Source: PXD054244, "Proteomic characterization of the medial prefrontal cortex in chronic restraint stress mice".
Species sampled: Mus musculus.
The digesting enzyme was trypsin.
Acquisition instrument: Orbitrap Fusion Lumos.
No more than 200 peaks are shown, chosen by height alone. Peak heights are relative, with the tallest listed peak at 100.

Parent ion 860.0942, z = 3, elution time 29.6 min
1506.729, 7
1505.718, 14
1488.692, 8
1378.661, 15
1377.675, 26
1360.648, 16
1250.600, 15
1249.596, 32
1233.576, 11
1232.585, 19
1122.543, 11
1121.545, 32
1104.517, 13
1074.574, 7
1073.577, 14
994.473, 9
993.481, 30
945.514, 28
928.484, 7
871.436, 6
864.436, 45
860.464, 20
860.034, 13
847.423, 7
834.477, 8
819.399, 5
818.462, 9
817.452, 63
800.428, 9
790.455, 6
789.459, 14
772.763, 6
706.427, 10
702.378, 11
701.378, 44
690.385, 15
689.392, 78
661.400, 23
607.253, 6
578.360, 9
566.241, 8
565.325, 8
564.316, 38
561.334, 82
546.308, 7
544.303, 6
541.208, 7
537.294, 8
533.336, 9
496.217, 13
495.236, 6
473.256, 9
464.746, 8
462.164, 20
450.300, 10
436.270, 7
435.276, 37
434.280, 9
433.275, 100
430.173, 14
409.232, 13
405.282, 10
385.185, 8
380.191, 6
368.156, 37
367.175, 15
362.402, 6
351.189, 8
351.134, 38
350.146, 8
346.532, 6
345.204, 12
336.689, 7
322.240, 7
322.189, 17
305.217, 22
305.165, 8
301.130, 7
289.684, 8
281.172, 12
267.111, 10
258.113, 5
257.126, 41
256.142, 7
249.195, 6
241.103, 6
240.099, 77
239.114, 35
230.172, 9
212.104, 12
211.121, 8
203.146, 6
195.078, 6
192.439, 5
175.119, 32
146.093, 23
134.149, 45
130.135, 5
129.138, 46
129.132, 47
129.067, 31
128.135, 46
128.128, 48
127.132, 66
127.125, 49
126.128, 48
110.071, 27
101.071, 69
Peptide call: (tmtpro)-QQQQQQQQQQEYHELFR
How sure: 0.90
Lower-ranked matches: none
Modifications: a TMTpro tag on the N-terminus
Chemical formula: C104[13C]7H169N33[15N]2O36
Precursor error: -1.4 ppm
Intensity explained: 72%
Bonds covered: 16 of 16
Taxon: Mus musculus
Order taken from the database: none
Fragment matches:
* 101.071 = imm Q
* 110.071 = imm H
* 126.128 = tag reporter
* 127.125 = tag reporter
* 127.132 = tag reporter
* 128.128 = tag reporter
* 128.135 = tag reporter
* 129.132 = tag reporter
* 129.138 = tag reporter
* 130.135 = tag reporter
* 134.149 = tag reporter
* 175.119 = y1
* 239.114 = int(HE-CO)
* 257.126 = int(QQ)
* 267.111 = int(HE)
* 301.130 = int(YH)
* 305.165 = y2-NH3
* 305.217 = tag ion
* 322.189 = y2
* 351.189 = y5++
* 385.185 = int(QQQ)
* 405.282 = a1
* 430.173 = int(EYH)
* 433.275 = b1
* 434.280 = b1 13C
* 435.276 = y3
* 533.336 = a2
* 544.303 = b2-NH3
* 546.308 = y4-H2O
* 561.334 = b2
* 564.316 = y4
* 565.325 = y4 13C
* 661.400 = a3
* 689.392 = b3
* 701.378 = y5
* 702.378 = y5 13C
* 789.459 = a4
* 800.428 = b4-NH3
* 817.452 = b4
* 818.462 = b4 13C
* 847.423 = y6-NH3
* 864.436 = y6
* 928.484 = b5-NH3
* 945.514 = b5
* 993.481 = y7
* 1073.577 = b6
* 1074.574 = b6 13C
* 1104.517 = y8-NH3
* 1121.545 = y8
* 1122.543 = y8 13C
* 1232.585 = y9-NH3
* 1249.596 = y9
* 1250.600 = y9 13C
* 1360.648 = y10-NH3
* 1377.675 = y10
* 1488.692 = y11-NH3
* 1505.718 = y11
* 1506.729 = y11 13C